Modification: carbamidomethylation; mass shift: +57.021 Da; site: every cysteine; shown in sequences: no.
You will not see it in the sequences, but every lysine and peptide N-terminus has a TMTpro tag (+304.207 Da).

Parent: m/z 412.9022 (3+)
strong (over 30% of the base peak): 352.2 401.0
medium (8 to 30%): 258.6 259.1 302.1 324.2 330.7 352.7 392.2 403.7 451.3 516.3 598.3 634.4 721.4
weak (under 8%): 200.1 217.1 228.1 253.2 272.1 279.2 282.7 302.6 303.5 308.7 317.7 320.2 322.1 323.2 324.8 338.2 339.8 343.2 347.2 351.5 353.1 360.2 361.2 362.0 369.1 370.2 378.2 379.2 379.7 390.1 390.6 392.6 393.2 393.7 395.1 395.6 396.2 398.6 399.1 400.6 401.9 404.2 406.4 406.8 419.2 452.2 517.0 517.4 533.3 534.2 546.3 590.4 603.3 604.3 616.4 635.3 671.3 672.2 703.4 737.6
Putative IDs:
1. EVTSPFPR (0.99)
Molecular formula: C50[13C]7H90N12[15N]2O16
Precursor mass error: +1.0 ppm
Matched intensity: 46%
Bonds covered: 4 of 7
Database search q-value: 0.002
Species: Streptomyces formicae
Neutral mass: 1235.685 Da
Assigned peaks: {"b5-H2O²⁺": 401.0, "y4": 516.3, "y4²⁺": 258.6, "y5²⁺": 302.1, "y6²⁺": 352.7, "b4": 721.4, "b3": 634.4, "b2": 533.3, "y5": 603.3, "b3-H2O": 616.4, "y3": 419.2, "y5+i": 604.3, "b3+i": 635.3, "b2+i": 534.2}

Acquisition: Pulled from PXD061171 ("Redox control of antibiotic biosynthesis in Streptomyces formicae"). Origin (species): Streptomyces formicae. Conditions of this sample: material: whole-cell biomass; medium: SFM agar; time: 5 days growth. Proteins were proteolysed with trypsin. Acquisition: CID on Orbitrap Eclipse. Expect fragment mass errors of up to 0.5 m/z.